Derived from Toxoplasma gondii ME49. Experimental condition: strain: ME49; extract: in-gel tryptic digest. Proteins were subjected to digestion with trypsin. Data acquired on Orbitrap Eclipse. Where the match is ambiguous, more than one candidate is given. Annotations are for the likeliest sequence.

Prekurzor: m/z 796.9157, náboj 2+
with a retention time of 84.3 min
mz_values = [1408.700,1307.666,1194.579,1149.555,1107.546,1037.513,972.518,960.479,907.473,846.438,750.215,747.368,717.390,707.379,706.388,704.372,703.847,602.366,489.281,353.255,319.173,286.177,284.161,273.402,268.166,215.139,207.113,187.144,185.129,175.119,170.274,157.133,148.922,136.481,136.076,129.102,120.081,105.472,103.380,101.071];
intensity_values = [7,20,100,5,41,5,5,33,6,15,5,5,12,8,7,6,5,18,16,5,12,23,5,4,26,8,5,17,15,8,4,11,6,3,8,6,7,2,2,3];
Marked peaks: 175.119 (y1 +R), 319.173 (y3 +SG), 489.281 (y5 +GI), 602.366 (y6 +I), 717.390 (y7 +D), 846.438 (y8 +E), 960.479 (y9 +N), 1107.546 (y10 +F), 1194.579 (y11 +S), 1307.666 (y12 +I), 1408.700 (y13 +T), 185.129 (b2 +AL), 286.177 (b3 +T), 268.166 (b3-H2O), 157.133 (a2), 187.144 (internal LT-CO), 215.139 (internal LT), 120.081 (F immonium)
Peptide call: ALTISFNEDIGISGR, 99%
Elemental formula: C69H113N19O24; Calculated monoisotopic mass: 1591.8206 Da; Precursor error: -2.3 ppm; Cleavages seen: 11 of 14; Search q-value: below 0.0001; Protein: Glucose-6-phosphate 1-dehydrogenase (TGME49_294200, A0A125YWK7); Residues: 267-281; Taxon: Toxoplasma gondii; Neutral mass: 1591.817 Da